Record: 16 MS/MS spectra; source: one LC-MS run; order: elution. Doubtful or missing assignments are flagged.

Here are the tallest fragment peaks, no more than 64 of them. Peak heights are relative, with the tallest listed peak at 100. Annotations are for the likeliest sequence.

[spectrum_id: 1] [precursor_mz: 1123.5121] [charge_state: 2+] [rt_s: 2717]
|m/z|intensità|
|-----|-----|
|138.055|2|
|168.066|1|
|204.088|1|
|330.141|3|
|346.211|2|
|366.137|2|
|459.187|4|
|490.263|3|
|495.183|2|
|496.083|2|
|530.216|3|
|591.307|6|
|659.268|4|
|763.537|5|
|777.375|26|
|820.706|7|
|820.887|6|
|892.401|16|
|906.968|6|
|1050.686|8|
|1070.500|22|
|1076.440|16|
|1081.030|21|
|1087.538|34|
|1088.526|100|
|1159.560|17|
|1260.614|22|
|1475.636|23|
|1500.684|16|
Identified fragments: b4 (330.14) | y3 (346.21) | b5 (459.19) | y5 (490.26) | b6 (530.22) | y6 (591.31) | b7 (659.27) | y8 (777.38) | y11-NH3 (1070.50) | y11 (1087.54)
Top candidate: SGGQEAEAQETAPVNGETGSAQK
Estimated confidence: probable, 90%
Formula: C89H144N28O40 | Taxon: Toxoplasma gondii

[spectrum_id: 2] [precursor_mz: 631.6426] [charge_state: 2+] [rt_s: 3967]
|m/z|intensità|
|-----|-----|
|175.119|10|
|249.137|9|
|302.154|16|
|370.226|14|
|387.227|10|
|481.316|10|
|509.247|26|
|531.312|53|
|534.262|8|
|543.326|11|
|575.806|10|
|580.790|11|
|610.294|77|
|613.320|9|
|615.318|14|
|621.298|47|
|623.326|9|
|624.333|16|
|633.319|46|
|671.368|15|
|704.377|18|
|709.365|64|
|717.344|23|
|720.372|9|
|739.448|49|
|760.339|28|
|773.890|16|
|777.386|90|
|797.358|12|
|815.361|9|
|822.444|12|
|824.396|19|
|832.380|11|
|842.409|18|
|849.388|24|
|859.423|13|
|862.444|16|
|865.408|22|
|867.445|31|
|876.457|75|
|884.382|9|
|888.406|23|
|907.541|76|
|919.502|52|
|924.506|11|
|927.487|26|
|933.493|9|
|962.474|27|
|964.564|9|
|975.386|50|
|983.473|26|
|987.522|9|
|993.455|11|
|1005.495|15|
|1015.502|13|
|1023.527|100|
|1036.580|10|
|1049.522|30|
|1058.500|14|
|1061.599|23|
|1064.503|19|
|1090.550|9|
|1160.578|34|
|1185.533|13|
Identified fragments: none
Top candidate: no confident match
Some peaks fit a peptide that may have been co-isolated: ASSTLDASHFVGVSSTNGR (3+), giving y1 (175.12) | y5 (534.26) | y6 (621.30) | y8 (777.39) | y9 (876.46) | y10 (1023.53) | y11 (1160.58)

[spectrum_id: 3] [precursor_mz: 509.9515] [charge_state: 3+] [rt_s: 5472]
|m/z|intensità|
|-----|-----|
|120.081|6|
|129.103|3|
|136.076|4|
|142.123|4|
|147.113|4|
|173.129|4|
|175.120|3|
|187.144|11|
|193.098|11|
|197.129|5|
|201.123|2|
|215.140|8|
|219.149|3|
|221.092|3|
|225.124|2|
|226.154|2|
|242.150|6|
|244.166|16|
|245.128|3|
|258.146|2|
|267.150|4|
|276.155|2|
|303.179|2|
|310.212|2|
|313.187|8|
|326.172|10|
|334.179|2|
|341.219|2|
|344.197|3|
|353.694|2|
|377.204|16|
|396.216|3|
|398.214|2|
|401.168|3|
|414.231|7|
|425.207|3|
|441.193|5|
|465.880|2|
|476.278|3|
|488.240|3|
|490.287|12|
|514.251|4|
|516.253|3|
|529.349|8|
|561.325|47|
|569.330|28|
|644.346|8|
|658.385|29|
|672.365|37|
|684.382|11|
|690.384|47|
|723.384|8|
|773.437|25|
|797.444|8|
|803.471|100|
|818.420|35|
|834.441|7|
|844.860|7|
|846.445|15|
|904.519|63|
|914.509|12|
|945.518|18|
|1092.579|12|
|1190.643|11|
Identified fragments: immonium F (120.08) | y1-H2O (129.10) | immonium Y (136.08) | y1 (147.11) | b2-NH3 (225.12) | y2-H2O (226.15) | b2 (242.15) | y2 (244.17) | y3 (341.22) | y7 (846.45) | y8 (945.52) | y9 (1092.58)
Top candidate: IQPPFVYDARPPK
Estimated confidence: probable, 90%
Formula: C73H110N18O18 | Taxon: Toxoplasma gondii

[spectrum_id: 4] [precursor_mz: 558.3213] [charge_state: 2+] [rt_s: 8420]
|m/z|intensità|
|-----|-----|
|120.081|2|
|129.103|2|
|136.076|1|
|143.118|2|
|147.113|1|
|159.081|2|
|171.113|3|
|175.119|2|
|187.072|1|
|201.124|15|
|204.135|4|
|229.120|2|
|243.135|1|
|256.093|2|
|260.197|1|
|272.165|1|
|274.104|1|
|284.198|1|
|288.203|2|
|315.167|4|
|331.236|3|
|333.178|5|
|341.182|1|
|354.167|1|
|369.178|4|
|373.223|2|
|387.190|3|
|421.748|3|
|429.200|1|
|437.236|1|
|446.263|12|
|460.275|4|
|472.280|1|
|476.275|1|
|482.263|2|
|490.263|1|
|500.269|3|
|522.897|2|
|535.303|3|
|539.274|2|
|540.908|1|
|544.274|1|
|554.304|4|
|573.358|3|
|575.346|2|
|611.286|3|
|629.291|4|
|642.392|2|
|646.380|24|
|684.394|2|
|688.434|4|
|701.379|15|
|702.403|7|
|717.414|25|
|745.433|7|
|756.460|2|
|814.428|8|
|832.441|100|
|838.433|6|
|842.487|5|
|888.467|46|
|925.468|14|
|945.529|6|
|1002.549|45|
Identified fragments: y1-H2O (129.10) | a2 (143.12) | y1 (147.11) | b2 (171.11) | int(LD-CO) (201.12) | int(LD) (229.12) | int(DSA-H2O) (256.09) | int(DSA) (274.10) | b3 (284.20) | int(LDSA) (387.19) | y4 (446.26) | y7 (717.41) | y8-H2O (814.43) | y8 (832.44) | y9 (945.53) | y10 (1002.55)
Top candidate: LGLDSAIVAEK
Estimated confidence: probable, 95%
Formula: C49H86N12O17

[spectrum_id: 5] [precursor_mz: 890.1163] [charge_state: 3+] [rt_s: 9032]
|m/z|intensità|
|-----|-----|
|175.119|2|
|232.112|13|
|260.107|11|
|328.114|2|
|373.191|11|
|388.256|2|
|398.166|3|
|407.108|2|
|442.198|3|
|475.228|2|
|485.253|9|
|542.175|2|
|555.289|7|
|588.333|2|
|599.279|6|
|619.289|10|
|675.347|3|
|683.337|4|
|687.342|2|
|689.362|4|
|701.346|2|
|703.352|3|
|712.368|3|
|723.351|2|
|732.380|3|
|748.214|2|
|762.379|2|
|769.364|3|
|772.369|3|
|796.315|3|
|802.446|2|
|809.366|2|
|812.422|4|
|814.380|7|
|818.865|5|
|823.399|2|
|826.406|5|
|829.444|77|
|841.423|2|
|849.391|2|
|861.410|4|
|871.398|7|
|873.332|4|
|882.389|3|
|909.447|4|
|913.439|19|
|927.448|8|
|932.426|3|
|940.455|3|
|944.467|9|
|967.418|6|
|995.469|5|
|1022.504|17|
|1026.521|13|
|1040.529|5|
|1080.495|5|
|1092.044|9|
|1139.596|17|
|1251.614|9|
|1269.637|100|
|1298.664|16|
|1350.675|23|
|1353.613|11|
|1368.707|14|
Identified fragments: none
Top candidate: no peptide assigned

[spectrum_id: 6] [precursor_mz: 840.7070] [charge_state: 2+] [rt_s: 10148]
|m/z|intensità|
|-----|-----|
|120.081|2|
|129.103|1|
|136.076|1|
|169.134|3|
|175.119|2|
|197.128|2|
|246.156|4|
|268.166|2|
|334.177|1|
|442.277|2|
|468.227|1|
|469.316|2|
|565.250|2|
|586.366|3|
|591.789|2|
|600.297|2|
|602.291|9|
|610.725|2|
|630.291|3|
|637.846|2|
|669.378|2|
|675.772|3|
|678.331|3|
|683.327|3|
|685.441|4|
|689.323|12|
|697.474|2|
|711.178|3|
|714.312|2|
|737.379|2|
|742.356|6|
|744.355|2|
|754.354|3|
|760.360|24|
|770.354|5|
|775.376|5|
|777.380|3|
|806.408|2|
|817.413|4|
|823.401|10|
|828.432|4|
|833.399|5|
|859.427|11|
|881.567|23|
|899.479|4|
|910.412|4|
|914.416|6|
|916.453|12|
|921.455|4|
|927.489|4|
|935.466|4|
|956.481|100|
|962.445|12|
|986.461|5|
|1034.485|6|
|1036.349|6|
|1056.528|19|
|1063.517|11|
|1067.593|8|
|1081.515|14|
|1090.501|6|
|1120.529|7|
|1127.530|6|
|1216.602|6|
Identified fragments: none
Top candidate: unassigned

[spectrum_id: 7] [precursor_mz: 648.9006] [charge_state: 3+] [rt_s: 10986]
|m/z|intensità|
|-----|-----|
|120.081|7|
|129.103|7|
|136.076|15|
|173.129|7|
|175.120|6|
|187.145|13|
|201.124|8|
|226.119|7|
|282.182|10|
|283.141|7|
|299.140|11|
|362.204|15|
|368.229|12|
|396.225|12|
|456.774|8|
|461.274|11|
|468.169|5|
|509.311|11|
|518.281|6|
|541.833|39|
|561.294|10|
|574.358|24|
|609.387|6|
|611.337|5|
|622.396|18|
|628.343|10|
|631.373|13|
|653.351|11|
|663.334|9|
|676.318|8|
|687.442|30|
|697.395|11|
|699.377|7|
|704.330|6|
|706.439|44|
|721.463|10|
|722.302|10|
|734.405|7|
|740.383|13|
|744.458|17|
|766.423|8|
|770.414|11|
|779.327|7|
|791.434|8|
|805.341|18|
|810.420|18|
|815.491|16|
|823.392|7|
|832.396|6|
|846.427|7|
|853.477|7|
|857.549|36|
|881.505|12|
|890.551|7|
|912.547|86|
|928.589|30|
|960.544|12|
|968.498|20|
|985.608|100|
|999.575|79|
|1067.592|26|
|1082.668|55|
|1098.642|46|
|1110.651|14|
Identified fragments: none
Top candidate: no reliable match
Some peaks fit a peptide that may have been co-isolated: TLPGAGLLLVSAGK (2+), giving y4 (362.20) | y5 (461.27) | y6 (574.36) | y7 (687.44) | y9 (857.55) | y10 (928.59) | y11 (985.61)

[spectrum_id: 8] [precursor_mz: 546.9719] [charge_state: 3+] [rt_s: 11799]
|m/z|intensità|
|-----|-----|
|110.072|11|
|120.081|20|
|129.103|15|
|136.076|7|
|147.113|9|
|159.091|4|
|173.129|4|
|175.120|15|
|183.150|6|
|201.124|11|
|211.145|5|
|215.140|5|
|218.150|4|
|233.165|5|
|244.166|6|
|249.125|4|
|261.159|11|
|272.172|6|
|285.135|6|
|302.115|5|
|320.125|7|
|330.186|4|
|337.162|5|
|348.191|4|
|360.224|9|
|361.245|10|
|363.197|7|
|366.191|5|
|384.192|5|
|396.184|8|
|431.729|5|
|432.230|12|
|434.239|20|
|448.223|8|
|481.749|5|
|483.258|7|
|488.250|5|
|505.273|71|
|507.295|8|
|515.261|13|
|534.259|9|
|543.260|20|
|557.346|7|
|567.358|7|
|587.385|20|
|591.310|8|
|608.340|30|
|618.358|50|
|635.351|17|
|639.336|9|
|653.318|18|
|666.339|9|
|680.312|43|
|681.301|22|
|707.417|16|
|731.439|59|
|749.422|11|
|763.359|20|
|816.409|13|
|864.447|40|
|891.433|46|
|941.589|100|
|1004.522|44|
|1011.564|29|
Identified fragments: immonium H (110.07) | immonium F (120.08) | y1 (175.12) | int(PL-CO) (183.15) | int(PL) (211.15) | int(LF-CO) (233.17) | int(LF) (261.16) | int(FH) (285.14) | y3 (363.20) | b4-H2O (396.18) | y4 (434.24) | y5-NH3 (488.25) | y5 (505.27) | b5-H2O (543.26) | y6 (618.36) | b6-H2O (680.31) | b6-NH3 (681.30) | y7 (731.44) | b8-NH3 (891.43) | y9 (941.59) | b9-NH3 (1004.52)
Top candidate: QGDLFHPLLLAASTR
Estimated confidence: confident, 99%
Formula: C74H119N21O21

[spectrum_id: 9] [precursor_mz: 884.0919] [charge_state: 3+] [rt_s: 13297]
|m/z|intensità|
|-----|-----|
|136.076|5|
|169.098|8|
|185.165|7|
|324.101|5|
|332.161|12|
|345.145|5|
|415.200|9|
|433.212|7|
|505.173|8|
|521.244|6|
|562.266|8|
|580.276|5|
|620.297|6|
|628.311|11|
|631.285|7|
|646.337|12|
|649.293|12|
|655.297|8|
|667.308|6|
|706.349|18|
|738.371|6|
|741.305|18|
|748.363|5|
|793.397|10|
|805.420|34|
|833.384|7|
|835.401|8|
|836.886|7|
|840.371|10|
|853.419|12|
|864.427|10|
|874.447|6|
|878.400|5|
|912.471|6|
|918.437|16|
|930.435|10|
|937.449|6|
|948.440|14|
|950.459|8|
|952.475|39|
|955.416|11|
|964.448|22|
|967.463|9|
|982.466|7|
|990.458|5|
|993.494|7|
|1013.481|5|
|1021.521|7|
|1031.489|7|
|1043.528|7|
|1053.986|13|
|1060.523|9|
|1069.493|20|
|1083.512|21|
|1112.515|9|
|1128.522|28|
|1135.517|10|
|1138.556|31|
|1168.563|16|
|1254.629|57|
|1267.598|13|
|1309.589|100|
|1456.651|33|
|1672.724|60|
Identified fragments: none
Top candidate: unassigned

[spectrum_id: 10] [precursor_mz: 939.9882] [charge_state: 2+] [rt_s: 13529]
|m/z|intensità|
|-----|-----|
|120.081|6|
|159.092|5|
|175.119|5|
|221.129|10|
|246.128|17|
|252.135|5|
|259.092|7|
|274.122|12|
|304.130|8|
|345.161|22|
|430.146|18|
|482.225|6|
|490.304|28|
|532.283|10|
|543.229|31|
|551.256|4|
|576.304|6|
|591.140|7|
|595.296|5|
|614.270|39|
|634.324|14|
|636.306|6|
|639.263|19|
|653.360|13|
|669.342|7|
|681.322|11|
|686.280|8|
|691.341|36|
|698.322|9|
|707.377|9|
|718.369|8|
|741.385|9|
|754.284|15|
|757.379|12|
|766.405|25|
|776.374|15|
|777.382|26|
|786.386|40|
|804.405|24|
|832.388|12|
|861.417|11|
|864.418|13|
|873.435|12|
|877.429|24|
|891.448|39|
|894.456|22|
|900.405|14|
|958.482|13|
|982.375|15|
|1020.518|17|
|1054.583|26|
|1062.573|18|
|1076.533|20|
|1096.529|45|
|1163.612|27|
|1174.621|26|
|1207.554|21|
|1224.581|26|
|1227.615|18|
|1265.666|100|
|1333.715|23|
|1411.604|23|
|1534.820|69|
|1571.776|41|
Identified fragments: immonium F (120.08) | a2 (246.13) | b2 (274.12) | b3 (345.16) | int(PTAPD) (482.23) | y4 (490.30) | y10-NH3++ (576.30) | y5 (653.36) | y11 (1265.67) | y14 (1534.82)
Top candidate: C[Carbamidomethyl]LAPTAPDSLSLYPFVK
Estimated confidence: possible, 45%
Other contenders: something unlisted - possible, 55%

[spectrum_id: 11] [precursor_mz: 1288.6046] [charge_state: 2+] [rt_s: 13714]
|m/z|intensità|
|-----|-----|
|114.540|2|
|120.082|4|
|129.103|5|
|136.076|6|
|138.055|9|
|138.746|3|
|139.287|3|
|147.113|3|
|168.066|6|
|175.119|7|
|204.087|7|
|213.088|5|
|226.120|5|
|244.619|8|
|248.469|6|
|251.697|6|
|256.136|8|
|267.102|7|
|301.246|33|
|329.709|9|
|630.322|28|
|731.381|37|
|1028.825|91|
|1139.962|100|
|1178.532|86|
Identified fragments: none
Top candidate: unidentified

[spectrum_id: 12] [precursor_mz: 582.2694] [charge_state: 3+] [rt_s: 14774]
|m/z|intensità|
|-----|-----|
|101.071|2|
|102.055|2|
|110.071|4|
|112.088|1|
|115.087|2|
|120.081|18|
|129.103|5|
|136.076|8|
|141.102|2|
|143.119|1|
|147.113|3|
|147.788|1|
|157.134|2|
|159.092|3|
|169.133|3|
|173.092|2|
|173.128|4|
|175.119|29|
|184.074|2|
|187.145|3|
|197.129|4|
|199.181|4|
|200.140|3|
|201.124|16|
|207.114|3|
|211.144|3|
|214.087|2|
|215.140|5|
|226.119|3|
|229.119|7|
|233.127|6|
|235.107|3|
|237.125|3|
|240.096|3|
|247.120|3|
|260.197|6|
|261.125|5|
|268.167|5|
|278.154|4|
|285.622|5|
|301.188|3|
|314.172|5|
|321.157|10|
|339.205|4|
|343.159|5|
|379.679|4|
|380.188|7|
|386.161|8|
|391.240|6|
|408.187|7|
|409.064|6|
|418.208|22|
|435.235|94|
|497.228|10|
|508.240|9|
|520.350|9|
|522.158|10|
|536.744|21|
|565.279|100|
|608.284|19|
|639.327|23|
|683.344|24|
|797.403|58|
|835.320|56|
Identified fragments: none
Top candidate: unknown

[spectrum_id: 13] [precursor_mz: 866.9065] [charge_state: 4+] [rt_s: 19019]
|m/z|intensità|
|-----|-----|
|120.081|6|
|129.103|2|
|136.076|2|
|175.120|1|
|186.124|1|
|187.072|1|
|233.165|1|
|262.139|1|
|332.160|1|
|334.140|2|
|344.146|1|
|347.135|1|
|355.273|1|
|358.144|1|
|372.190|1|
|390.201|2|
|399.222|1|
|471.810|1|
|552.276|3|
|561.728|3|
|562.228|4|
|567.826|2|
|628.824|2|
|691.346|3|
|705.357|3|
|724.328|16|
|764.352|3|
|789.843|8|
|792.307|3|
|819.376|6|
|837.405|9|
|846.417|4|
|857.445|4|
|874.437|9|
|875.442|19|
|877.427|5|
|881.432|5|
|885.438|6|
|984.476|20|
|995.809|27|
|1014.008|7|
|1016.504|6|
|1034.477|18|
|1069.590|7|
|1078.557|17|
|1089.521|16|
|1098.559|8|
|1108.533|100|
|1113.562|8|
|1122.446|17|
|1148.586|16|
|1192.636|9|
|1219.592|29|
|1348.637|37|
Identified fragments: immonium F (120.08) | y1-H2O (129.10) | immonium Y (136.08) | b2 (187.07) | y2 (262.14) | b3 (334.14) | int(IDD) (344.15) | int(PME) (358.14) | y3-H2O (372.19) | y3 (390.20) | y15++ (875.44) | y9 (1108.53) | y10-NH3 (1219.59)
Top candidate: EGFFPADSSHNSYYIIDDLGKPMETFLQDK
Estimated confidence: possible, 60%
Other contenders: something unlisted - possible, 40%

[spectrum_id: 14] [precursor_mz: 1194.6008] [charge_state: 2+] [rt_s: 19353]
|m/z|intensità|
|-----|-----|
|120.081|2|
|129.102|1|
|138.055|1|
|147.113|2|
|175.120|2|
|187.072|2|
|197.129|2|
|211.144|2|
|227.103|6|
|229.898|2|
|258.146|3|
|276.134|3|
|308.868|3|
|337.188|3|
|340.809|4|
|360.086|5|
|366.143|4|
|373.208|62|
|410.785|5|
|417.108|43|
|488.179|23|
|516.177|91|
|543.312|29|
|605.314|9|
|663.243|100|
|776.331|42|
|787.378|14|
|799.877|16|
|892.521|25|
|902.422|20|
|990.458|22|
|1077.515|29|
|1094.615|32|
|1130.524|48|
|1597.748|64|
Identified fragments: y1-H2O (129.10) | y1 (147.11) | y3 (373.21) | y5 (543.31) | b9 (1077.52)
Top candidate: RGDTC[Carbamidomethyl]PRPHPSGLREEGLEPK
Estimated confidence: possible, 55%
Other contenders: something unlisted - possible, 45%

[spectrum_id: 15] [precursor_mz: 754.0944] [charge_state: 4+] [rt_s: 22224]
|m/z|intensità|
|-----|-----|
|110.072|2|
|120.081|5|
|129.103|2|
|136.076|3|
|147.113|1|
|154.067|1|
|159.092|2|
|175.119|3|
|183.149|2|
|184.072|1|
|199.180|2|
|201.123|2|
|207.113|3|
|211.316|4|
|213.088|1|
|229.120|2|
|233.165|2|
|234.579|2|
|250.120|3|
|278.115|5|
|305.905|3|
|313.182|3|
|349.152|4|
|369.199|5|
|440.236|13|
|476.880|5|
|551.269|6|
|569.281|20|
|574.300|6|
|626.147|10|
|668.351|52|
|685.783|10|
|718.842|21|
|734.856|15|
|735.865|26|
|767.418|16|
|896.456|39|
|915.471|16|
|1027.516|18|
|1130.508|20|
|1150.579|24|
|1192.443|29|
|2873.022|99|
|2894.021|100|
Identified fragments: none
Top candidate: unassigned

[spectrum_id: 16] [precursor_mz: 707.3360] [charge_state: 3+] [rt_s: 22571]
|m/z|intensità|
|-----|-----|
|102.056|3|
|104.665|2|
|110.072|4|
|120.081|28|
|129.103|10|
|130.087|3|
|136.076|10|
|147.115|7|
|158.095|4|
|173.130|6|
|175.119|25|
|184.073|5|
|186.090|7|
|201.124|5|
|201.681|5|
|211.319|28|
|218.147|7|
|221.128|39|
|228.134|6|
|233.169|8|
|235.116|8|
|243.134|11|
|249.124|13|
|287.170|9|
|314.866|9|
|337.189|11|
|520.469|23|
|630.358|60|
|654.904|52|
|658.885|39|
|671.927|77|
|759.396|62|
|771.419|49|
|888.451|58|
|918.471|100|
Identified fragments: none
Top candidate: unknown

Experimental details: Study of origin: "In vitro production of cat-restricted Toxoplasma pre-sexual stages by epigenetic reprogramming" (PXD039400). Species in the dataset: Homo sapiens and Toxoplasma gondii RH. Experimental condition: strain: RH AP2XII-1 mAID / AP2XI-2 mAID; material: infected human foreskin fibroblast cells; genotype: AP2XII-1 and AP2XI-2 conditional double knockdown (auxin-inducible degron); treatment: indole-3-acetic acid (AP2 depletion); time: 48 h; medium: DMEM with 10% fetal bovine serum. Digestion enzyme: trypsin. MS used: Q Exactive HF.